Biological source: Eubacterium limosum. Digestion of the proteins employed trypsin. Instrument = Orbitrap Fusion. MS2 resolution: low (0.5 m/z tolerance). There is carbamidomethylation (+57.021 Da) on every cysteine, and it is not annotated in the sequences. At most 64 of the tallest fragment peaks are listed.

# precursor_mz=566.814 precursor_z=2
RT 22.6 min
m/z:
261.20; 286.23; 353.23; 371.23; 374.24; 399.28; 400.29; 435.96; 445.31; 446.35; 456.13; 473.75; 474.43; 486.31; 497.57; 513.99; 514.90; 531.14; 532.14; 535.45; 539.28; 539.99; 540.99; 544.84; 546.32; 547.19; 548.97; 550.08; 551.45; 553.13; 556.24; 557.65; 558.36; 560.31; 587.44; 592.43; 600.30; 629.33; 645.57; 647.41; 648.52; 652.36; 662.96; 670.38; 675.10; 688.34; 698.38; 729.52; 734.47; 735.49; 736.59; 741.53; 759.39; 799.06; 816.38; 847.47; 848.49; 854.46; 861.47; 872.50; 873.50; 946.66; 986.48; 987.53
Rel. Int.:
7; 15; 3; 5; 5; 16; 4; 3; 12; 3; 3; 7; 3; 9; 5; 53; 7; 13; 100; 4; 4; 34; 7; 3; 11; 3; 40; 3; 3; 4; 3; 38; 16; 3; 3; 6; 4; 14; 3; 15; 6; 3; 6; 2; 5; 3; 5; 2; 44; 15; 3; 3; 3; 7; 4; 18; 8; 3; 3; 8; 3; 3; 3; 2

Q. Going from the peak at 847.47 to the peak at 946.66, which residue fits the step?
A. The residue mass of valine (V) is 99.07, which matches the gap of 99.19.

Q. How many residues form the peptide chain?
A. 11 residues.

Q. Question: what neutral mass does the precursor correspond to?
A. 1131.613 Da, the result of (m/z minus 1.00728) times 2.

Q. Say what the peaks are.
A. 734.47 [y7] | 557.65 [precursor-H2O²⁺] | 847.47 [y8] | 399.28 [b4] | 647.41 [y6] | 286.23 [b3] | 735.49 [y7 M+1] | 629.33 [y6-H2O] | 445.31 [y4] | 546.32 [y5] | 486.31 [b5] | 872.50 [b9] | 848.49 [y8 M+1] | 261.20 [y2] | 648.52 [y6 M+1] | 374.24 [y3] | 371.23 [a4] | 400.29 [b4 M+1] | 854.46 [b9-H2O] | 986.48 [b10] | 759.39 [b8] | 688.34 [b7] | 873.50 [b9 M+1] | 946.66 [y9] | 587.44 [b6] | 547.19 [y5 M+1] | 446.35 [y4 M+1] | 987.53 [b10 M+1] | 670.38 [b7-H2O]

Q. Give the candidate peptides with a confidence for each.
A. ADVLSTTAINK
Reliability: almost certain, 99%
Other contenders: n/a